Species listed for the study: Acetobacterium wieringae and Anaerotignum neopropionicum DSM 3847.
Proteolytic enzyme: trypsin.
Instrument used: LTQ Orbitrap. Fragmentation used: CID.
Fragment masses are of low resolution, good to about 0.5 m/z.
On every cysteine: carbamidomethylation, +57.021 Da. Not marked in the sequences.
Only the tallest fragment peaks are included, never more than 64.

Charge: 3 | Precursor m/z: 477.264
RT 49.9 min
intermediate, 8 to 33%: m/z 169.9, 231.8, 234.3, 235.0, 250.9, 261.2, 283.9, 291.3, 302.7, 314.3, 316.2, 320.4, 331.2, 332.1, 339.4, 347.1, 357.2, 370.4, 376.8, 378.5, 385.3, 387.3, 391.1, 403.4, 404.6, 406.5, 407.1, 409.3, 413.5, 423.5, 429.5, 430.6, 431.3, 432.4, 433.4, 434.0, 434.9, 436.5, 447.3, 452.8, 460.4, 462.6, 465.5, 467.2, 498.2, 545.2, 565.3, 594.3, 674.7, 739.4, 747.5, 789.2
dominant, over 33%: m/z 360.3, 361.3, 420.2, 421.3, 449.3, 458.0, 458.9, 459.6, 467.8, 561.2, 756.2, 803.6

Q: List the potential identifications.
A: AGNAALEEIVMALK
Match confidence: 0.99
Not ruled out: n/a

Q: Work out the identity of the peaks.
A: 331.2 is y3 +ALK | 561.2 is y5 +VM | 803.6 is y7 +EI | 594.3 is y11^2 | 385.3 is b5 | 498.2 is b6 +L | 756.2 is b8 +EE

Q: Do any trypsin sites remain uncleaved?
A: The peptide contains none.

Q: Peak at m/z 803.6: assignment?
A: The m/z 803.6 peak is y7, meaning the last 7 residues (EIVMALK), charge 1+.